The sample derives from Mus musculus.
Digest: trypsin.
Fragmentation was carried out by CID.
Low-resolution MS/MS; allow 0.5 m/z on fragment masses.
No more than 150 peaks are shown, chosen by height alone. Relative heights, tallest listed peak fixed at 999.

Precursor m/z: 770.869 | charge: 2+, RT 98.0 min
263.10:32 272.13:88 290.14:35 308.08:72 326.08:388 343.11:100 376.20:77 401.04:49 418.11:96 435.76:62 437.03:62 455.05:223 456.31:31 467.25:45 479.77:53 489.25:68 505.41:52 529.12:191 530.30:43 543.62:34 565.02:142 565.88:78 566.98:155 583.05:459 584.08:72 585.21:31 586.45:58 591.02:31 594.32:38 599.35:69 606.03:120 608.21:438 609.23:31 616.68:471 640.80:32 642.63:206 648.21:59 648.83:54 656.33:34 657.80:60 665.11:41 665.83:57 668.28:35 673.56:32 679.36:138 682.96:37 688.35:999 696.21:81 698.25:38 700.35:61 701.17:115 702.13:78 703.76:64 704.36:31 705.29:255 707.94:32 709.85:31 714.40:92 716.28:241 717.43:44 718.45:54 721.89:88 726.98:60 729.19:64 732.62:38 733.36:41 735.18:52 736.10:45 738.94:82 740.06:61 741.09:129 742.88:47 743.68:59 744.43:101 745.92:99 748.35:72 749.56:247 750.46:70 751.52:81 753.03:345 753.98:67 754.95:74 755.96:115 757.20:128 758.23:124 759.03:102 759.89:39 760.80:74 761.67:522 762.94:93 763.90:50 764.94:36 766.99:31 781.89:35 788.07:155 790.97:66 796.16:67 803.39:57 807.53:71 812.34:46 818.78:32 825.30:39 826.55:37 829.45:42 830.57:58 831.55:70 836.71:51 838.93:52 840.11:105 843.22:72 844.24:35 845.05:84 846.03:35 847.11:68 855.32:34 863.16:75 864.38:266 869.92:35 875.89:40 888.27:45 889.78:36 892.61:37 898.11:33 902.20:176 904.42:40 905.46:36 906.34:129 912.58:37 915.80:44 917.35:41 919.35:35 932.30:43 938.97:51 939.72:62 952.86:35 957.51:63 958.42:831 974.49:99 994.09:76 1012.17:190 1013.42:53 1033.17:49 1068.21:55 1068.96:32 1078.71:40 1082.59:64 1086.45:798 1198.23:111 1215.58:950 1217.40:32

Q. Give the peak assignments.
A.
y2	326.08
b1	343.11
y3	455.05
b2	529.12
b2 isotope	530.30
y4-H2O	565.02
y4	583.05
y4 isotope	584.08
y5	696.21
b4	701.17
y6-H2O	735.18
y6	753.03
y6 isotope	753.98
parent-H2O^2	761.67
y7	840.11
b7	958.42
y9	1012.17
b8	1086.45
y10	1198.23
b9	1215.58

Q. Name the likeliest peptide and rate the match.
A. [+229.1629]-LWGDSGIQEC[+57.0215]F
Assignment confidence: 99%

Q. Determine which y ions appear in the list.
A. y2, y3, y4, y5, y6, y7, y9 and y10.